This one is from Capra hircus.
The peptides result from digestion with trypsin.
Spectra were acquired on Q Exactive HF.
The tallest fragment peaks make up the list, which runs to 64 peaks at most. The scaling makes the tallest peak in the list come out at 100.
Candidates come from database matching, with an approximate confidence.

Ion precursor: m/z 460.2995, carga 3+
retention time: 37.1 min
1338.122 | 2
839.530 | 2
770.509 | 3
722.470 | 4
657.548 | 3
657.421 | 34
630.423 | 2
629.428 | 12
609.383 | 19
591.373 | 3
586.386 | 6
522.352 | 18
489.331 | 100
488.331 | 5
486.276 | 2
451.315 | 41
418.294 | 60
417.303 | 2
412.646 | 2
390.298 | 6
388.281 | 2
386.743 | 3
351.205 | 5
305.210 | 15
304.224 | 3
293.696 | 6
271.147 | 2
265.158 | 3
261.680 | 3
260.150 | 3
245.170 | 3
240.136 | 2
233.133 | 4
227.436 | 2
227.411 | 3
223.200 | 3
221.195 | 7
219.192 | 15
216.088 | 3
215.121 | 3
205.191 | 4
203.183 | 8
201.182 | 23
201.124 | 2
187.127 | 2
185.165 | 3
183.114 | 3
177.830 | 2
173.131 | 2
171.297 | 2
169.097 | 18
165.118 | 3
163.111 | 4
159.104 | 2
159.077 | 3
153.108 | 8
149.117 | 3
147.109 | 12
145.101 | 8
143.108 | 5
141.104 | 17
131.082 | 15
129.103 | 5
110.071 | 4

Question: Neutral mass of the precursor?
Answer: Subtract 1.00728 from the m/z and multiply the result by 3: 1377.877 Da.

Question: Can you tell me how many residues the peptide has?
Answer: It has 8 residues.

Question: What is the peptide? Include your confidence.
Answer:
#1 [iTRAQ8plex]-LAPALSAK[iTRAQ8plex] (confidence 99%)

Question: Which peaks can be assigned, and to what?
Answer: 131.082 int. SA-CO, 159.077 int. SA, 169.097 int. AP, 183.114 int. LS-H2O, 201.124 int. LS, 261.680 y2 2+, 305.210 cleaved tag, 390.298 a1, 418.294 b1, 451.315 y1, 489.331 b2, 522.352 y2, 586.386 b3, 591.373 y3-H2O, 609.383 y3, 629.428 a4, 657.421 b4, 722.470 y4, 770.509 b5, 839.530 b6-H2O

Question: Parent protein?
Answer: Transaldolase (TALDO1, A0A452E613), residues 216 to 223.